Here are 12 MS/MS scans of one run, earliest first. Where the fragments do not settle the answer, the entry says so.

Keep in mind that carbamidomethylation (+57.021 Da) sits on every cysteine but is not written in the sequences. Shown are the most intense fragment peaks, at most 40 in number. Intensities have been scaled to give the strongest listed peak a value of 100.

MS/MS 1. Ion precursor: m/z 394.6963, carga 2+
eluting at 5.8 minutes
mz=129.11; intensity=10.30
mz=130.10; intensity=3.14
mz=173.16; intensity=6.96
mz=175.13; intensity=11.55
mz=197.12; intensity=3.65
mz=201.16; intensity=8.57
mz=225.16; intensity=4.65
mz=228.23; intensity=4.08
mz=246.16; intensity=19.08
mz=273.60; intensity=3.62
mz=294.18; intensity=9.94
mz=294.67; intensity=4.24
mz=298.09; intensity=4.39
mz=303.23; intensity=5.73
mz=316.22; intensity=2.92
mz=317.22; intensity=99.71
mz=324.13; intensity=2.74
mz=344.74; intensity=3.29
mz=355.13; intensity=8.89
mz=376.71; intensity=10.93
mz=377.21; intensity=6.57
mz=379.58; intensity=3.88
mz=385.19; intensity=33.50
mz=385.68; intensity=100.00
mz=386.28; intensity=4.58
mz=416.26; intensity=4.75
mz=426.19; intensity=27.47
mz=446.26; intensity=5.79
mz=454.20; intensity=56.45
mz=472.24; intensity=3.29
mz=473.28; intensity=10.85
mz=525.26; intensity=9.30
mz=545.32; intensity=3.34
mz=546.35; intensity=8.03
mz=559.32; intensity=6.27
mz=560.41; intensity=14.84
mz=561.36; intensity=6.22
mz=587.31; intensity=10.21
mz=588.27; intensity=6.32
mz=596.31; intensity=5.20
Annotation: -
Hits: unassigned
Precursor neutral mass: 787.378 Da

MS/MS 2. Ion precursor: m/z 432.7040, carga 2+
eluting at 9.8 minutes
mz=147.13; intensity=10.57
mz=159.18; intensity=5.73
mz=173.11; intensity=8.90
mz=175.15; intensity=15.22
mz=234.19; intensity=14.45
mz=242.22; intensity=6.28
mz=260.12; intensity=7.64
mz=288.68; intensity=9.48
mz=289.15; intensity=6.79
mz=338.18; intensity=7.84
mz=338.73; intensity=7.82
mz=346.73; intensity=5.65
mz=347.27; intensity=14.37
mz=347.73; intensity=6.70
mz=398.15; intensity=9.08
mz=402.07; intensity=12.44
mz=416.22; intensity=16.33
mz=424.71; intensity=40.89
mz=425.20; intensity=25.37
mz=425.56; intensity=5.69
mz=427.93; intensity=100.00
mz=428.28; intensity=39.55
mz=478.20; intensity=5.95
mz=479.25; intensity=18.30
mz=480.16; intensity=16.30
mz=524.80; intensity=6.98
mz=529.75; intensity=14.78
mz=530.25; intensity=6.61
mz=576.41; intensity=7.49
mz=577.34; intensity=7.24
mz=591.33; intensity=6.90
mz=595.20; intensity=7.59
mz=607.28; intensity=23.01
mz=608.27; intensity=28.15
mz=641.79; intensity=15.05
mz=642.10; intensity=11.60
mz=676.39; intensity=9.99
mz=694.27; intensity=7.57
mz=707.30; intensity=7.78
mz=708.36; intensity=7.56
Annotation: -
Hits: not identified
Precursor neutral mass: 863.393 Da

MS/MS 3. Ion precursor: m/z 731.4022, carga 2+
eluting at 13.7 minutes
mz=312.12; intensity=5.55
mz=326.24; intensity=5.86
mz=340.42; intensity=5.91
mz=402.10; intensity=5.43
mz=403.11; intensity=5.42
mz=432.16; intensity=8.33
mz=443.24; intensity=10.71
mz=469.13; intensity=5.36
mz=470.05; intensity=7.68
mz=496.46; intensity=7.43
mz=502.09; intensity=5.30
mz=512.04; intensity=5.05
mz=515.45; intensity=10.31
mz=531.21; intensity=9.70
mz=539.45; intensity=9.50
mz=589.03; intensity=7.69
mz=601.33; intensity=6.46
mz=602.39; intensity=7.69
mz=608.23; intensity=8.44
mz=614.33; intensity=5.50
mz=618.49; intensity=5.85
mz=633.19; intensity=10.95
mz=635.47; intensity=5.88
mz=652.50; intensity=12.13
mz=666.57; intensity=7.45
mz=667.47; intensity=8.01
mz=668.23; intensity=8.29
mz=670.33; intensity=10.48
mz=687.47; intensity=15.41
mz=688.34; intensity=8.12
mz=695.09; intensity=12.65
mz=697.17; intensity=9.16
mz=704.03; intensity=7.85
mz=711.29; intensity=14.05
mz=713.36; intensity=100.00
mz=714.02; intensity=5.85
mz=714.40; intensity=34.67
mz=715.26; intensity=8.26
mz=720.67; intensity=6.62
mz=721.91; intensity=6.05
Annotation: -
Hits: not identified
Precursor neutral mass: 1460.790 Da

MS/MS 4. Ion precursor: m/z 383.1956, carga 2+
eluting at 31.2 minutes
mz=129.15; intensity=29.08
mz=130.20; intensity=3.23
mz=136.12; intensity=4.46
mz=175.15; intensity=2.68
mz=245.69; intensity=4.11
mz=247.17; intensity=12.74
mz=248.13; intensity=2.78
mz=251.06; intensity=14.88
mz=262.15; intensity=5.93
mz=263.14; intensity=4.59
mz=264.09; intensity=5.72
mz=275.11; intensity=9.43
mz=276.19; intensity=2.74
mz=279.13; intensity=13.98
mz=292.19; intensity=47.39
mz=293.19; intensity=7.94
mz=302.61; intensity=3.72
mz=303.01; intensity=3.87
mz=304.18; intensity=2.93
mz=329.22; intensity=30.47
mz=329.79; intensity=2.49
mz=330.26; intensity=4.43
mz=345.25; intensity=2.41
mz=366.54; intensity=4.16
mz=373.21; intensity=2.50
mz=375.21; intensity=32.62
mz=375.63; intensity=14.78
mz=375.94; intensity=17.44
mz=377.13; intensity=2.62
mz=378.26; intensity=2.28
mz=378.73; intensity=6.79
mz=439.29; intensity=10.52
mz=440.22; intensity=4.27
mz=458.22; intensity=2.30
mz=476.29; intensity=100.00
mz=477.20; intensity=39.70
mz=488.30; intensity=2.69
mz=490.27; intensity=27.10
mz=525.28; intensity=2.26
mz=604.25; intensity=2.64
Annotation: -
Hits: unknown
Precursor neutral mass: 764.377 Da

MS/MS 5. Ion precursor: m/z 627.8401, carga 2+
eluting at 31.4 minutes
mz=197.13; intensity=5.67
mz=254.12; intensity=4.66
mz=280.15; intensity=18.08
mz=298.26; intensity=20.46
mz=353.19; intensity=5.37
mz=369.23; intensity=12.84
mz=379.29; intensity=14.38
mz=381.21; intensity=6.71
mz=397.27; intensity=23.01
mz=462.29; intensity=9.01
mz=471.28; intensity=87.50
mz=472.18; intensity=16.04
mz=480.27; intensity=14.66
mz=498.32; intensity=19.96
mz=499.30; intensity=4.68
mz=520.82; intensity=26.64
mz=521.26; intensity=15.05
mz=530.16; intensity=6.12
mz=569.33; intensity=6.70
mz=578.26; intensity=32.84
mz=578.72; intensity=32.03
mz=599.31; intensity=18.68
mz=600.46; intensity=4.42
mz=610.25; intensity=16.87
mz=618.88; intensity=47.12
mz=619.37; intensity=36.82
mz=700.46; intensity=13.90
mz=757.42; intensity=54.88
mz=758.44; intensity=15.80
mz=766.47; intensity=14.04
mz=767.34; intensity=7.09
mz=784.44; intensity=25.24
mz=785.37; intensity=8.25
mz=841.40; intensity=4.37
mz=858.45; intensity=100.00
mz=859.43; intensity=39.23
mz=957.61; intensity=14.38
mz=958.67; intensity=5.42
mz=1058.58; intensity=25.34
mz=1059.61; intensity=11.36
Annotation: -
Hits: unknown
Precursor neutral mass: 1253.666 Da

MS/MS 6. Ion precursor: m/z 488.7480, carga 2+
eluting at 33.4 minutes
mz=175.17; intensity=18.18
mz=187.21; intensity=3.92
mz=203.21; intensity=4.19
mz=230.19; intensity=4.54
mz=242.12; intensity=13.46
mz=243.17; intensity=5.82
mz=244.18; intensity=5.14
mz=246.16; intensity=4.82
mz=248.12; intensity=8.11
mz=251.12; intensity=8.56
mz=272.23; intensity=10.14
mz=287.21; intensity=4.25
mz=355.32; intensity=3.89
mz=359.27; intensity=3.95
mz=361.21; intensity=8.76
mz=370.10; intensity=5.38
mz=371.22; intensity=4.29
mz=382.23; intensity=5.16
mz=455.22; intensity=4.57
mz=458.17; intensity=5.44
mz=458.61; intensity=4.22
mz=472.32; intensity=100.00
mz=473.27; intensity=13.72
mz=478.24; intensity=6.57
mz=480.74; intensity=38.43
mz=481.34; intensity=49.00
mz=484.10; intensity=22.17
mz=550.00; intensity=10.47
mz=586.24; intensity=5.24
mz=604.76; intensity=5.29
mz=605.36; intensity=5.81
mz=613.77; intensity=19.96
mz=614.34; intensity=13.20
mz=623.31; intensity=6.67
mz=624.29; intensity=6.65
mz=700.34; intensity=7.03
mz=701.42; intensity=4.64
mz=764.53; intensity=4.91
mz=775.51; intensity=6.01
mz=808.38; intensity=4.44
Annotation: -
Hits: none found
Precursor neutral mass: 975.481 Da

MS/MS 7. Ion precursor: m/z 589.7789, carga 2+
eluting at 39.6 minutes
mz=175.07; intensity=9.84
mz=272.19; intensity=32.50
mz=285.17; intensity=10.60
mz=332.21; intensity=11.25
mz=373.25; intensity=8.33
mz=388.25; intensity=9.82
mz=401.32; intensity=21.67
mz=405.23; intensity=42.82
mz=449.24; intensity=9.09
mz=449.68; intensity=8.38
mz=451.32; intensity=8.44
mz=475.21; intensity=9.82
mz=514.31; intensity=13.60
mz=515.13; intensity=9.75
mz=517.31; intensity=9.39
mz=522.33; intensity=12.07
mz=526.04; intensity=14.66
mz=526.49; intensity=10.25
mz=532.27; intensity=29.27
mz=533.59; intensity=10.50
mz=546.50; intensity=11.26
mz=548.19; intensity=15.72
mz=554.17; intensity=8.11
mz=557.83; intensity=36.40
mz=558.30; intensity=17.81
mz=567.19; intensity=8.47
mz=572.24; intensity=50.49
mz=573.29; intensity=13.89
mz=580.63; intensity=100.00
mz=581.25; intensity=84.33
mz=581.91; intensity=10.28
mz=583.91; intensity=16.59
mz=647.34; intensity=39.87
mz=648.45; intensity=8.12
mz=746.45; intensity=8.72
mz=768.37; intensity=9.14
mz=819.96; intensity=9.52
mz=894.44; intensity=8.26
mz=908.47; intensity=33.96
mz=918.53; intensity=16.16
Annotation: y1 +R = 175.07; y3 +PE = 401.32; y4 +M[+15.9949] = 548.19; y5 +V = 647.34; y6 +V = 746.45; y8 +AT = 918.53; b3 +MEA = 332.21; b5 +TV = 532.27; b5-H2O = 514.31; a4 = 405.23; prec-H2O 2+ = 580.63; y5 isotope = 648.45
Hits: {"MEATVVM[+15.9949]PER": "90%"}
Modified residues: oxidation on M7; Elemental formula: C48H83N13O17S2; Mass error: -3.3 ppm; Bond coverage: 7 of 9; Precursor neutral mass: 1177.543 Da

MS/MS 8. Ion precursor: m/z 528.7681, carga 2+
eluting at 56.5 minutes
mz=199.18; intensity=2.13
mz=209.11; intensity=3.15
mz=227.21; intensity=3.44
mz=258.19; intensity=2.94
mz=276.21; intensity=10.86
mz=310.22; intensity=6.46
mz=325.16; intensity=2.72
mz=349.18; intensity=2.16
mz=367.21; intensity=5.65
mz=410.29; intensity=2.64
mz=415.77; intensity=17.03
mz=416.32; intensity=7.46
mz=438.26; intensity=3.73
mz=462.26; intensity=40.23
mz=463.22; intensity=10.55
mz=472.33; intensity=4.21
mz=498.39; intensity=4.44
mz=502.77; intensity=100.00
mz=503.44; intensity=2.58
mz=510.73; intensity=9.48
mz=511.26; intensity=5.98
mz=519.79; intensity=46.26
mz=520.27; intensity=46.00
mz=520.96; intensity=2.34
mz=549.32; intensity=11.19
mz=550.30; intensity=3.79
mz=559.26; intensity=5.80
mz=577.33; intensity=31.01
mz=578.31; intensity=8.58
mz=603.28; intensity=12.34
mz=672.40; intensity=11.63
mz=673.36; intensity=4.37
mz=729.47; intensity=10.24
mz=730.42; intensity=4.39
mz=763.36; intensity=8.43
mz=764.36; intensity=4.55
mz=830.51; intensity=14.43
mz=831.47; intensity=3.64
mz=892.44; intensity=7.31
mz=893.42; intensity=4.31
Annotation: y2 +EK = 276.21; y3 +W = 462.26; y5 +PI = 672.40; y6 +G = 729.47; y7 +T = 830.51; y7 2+ = 415.77; b2 +EP = 227.21; y2-H2O = 258.19; b2-H2O = 209.11; b3-H2O = 310.22; b4-H2O = 367.21; b6-H2O = 577.33; b7-H2O = 763.36; b8-H2O = 892.44; a2 = 199.18; prec-H2O 2+ = 519.79; y3 isotope = 463.22; b6-H2O isotope = 578.31; y5 isotope = 673.36; y6 isotope = 730.42; b7-H2O isotope = 764.36; y7 isotope = 831.47; b8-H2O isotope = 893.42
Hits: {"EPTGPIWEK": "90%"}
Modified residues: none; Elemental formula: C49H73N11O15; Mass error: -6.7 ppm; Bond coverage: 5 of 8; Precursor neutral mass: 1055.522 Da

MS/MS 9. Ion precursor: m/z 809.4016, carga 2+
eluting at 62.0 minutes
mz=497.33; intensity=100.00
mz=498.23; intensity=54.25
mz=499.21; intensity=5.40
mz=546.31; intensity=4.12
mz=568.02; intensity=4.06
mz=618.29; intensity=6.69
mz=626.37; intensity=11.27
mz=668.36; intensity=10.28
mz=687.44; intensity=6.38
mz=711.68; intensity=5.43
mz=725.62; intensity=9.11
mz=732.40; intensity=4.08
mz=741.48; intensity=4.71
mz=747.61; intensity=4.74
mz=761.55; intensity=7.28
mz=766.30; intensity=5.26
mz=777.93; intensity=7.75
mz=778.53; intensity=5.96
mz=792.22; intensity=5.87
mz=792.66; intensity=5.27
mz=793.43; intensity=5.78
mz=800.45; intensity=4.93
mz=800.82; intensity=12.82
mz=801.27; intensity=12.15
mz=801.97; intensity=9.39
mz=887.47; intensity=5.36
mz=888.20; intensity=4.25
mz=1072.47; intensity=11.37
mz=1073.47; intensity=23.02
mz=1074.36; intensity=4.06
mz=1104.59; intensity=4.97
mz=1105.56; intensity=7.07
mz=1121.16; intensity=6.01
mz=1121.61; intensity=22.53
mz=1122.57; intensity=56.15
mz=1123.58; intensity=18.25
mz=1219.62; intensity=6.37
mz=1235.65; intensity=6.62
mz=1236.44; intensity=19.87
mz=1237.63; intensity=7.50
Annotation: -
Hits: unknown
Precursor neutral mass: 1616.789 Da

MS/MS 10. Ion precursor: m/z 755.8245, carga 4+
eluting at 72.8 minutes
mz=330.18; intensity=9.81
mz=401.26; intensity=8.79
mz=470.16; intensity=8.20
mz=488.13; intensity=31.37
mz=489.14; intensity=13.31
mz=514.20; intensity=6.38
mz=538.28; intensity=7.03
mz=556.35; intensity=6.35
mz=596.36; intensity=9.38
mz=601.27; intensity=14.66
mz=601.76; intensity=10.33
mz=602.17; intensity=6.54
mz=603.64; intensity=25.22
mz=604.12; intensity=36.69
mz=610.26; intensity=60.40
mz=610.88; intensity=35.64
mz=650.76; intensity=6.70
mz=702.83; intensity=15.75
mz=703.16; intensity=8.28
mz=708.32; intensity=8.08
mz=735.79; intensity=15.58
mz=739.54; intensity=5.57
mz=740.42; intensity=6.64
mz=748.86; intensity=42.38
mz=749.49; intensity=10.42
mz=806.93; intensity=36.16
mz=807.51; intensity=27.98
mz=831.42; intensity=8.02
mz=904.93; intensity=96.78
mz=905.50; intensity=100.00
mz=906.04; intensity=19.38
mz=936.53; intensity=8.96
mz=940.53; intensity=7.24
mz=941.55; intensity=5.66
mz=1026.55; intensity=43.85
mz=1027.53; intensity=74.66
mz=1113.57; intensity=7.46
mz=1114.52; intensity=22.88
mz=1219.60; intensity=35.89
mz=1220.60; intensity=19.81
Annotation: -
Hits: no reliable match
Precursor neutral mass: 3019.269 Da

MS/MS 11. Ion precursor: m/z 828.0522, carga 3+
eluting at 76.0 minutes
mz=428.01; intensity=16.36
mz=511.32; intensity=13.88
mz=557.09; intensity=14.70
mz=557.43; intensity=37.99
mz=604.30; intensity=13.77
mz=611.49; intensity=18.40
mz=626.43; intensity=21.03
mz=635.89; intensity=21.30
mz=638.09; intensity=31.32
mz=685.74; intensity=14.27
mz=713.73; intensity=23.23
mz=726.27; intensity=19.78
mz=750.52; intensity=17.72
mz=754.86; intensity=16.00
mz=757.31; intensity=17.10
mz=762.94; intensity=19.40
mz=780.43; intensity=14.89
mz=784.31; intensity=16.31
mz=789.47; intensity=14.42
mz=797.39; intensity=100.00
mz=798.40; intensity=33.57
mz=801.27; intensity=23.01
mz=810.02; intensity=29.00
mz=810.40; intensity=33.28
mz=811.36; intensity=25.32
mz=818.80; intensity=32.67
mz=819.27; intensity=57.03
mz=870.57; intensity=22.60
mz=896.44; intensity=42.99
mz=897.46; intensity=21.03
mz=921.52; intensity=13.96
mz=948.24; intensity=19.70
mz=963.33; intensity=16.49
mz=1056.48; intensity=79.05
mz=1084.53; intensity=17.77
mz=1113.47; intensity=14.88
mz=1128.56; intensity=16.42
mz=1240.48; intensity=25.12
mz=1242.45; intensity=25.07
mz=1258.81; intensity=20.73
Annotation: y5 = 611.49; y6 +D = 726.27; y7 +A = 797.39; y8 +V = 896.44; y9 +C = 1056.48; y10 +W = 1242.45; y11 2+ +Q = 685.74; y17 2+ = 963.33; b5 = 557.43; b8 +PTD = 870.57; b12 = 1240.48; b13 2+ +W = 713.73; y7-NH3 = 780.43; a6 = 626.43; y7 isotope = 798.40; y8 isotope = 897.46
Hits: {"VLKTDPTDGGQQWCVADYEATK": "90%"}
Modified residues: only the fixed ones; Elemental formula: C107H164N28O38S; Mass error: -5.4 ppm; Bond coverage: 9 of 21; Precursor neutral mass: 2481.135 Da

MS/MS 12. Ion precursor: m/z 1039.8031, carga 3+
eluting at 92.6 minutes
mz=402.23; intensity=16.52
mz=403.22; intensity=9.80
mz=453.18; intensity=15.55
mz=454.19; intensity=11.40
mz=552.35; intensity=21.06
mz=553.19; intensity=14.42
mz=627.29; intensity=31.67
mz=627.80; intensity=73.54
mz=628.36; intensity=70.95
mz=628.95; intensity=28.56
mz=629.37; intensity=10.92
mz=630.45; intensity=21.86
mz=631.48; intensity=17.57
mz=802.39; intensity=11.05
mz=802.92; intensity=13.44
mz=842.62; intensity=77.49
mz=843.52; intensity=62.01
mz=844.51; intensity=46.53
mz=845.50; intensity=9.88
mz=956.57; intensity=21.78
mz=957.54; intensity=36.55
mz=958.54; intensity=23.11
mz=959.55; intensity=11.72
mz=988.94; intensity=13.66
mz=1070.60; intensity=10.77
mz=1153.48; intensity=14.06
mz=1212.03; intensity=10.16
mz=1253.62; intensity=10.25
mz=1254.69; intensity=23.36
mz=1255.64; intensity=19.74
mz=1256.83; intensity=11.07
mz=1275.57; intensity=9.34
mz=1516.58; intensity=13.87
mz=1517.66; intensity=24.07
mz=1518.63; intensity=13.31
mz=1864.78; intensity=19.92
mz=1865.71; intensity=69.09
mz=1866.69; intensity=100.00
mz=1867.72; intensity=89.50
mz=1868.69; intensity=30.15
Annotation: -
Hits: not identified
Precursor neutral mass: 3116.387 Da

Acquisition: Taxon: Prymnesium parvum. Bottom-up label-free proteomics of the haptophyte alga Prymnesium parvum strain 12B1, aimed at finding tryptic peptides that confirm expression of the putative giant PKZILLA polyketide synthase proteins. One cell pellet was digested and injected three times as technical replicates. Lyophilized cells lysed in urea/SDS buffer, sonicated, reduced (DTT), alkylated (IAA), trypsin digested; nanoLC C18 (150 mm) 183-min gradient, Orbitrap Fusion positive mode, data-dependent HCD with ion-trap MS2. Sample details: strain: 12B1; material: lyophilized cell pellet; extract: tryptic peptides (urea/SDS lysate). enzyme=trypsin. Spectra were recorded on Orbitrap Fusion using CID fragmentation. Expect fragment mass errors of up to 0.5 m/z.